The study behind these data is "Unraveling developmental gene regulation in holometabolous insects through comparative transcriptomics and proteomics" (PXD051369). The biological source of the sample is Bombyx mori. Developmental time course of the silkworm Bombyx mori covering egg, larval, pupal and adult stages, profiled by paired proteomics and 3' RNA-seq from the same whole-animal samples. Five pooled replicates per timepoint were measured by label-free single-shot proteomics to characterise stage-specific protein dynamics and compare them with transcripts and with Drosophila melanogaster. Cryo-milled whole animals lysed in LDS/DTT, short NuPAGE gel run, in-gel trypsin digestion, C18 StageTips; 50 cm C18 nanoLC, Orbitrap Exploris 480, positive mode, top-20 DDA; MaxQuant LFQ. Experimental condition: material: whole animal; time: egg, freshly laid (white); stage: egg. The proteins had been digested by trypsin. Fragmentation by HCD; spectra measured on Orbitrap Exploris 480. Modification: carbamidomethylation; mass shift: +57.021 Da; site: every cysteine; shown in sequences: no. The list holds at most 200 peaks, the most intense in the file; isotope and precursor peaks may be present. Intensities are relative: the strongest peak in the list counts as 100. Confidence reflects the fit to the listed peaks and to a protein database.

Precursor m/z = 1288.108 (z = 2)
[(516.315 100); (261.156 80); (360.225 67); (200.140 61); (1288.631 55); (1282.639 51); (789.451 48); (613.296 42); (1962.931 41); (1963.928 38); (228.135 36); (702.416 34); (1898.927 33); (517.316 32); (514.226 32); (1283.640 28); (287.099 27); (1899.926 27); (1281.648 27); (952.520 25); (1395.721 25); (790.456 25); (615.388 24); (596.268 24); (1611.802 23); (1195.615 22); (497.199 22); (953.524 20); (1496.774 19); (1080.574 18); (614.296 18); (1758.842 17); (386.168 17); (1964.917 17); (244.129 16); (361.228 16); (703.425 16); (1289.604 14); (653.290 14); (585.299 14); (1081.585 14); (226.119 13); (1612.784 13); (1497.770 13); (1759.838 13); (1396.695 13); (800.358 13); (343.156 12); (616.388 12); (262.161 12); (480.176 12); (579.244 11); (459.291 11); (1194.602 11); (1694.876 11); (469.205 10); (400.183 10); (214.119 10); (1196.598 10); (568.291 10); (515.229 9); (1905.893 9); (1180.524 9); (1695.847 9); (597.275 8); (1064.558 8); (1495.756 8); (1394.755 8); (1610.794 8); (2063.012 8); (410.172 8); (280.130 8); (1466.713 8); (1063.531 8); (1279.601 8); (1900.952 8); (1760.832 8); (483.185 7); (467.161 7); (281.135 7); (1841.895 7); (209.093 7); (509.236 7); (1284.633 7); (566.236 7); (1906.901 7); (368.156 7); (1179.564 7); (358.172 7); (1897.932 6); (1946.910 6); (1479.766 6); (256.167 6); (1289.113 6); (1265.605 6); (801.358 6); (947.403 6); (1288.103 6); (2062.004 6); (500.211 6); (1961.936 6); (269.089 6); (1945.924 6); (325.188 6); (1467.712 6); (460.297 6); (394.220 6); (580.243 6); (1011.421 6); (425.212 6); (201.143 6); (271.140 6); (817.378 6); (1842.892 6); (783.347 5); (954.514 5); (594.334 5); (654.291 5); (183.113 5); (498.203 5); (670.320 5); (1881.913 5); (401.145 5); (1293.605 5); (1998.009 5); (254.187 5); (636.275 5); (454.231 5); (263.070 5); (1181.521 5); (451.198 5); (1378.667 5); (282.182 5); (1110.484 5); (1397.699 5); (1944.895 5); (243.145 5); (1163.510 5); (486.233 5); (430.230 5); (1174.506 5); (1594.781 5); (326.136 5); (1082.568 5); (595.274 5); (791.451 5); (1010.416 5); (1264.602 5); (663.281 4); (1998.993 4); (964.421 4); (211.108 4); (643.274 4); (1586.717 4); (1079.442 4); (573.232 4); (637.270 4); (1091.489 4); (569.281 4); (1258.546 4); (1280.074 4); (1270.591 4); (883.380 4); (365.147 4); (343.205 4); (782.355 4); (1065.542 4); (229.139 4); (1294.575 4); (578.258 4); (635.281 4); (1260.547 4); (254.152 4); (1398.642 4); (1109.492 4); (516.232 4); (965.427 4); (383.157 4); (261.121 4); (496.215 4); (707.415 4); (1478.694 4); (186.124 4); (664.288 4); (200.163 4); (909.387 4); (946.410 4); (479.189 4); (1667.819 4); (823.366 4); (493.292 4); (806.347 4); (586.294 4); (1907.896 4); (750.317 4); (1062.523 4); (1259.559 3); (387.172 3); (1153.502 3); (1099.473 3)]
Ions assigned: 186.124 [int. NV-CO], 200.140 [a2], 201.143 [a2 isotope], 211.108 [b2-NH3], 214.119 [int. NV], 228.135 [b2], 229.139 [b2 isotope], 243.145 [y2-H2O], 244.129 [y2-NH3], 256.167 [int. VGV], 261.156 [y2], 262.161 [y2 isotope], 263.070 [int. M[Oxidation]D], 271.140 [int. GNV], 287.099 [int. DGN], 326.136 [b3-NH3], 343.156 [b3], 343.205 [y3-NH3], 360.225 [y3], 361.228 [y3 isotope], 383.157 [b4-NH3], 386.168 [int. DGNV], 387.172 [int. DGNV isotope], 400.183 [b4], 459.291 [y4], 460.297 [y4 isotope], 467.161 [int. GFM[Oxidation]D], 486.233 [a5], 496.215 [b5-H2O], 497.199 [b5-NH3], 498.203 [b5-NH3 isotope], 514.226 [b5], 515.229 [b5 isotope], 516.232 [b5 2nd isotope], 516.315 [y5], 517.316 [y5 isotope], 585.299 [a6], 596.268 [b6-NH3], 597.275 [b6-NH3 isotope], 613.296 [b6], 614.296 [b6 isotope], 615.388 [y6], 616.388 [y6 isotope], 653.290 [b7-NH3], 654.291 [b7-NH3 isotope], 670.320 [b7], 702.416 [y7], 703.425 [y7 isotope], 789.451 [y8], 790.456 [y8 isotope], 800.358 [b8-NH3], 801.358 [b8-NH3 isotope], 817.378 [b8], 946.410 [b9-H2O], 947.403 [b9-NH3], 952.520 [y9], 953.524 [y9 isotope], 964.421 [b9], 965.427 [b9 isotope], 1063.531 [y10-NH3], 1079.442 [b10], 1080.574 [y10], 1081.585 [y10 isotope], 1180.524 [b11], 1181.521 [b11 isotope], 1195.615 [y11], 1264.602 [y12-H2O], 1265.605 [y12-NH3], 1279.601 [precursor-NH3++], 1282.639 [y12], 1283.640 [y12 isotope], 1284.633 [y12 2nd isotope], 1288.103 [precursor++], 1293.605 [b12], 1378.667 [y13-NH3], 1395.721 [y13], 1479.766 [y14-NH3], 1496.774 [y14], 1497.770 [y14 isotope], 1594.781 [y15-NH3], 1611.802 [y15], 1758.842 [y16], 1759.838 [y16 isotope], 1760.832 [y16 2nd isotope], 1841.895 [y17-CH4SO], 1842.892 [y17-CH4SO isotope], 1898.927 [y18-CH4SO], 1899.926 [y18-CH4SO isotope], 1905.893 [y17], 1906.901 [y17 isotope], 1907.896 [y17 2nd isotope], 1944.895 [y18-H2O], 1945.924 [y18-NH3], 1962.931 [y18], 1963.928 [y18 isotope], 1964.917 [y18 2nd isotope], 2062.004 [y19], 2063.012 [y19 isotope]
Top candidate: NIDGNVGFM[Oxidation]DTLSN[Deamidated]QYSSVGVVNK (95%)
Modified residues: oxidation on M9 and deamidation on N14; Elemental formula: C109H171N29O41S; Matched intensity: 70%; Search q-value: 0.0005; Neutral mass: 2574.201 Da; Residues whose order the peaks leave open: N1-I2, N23-K24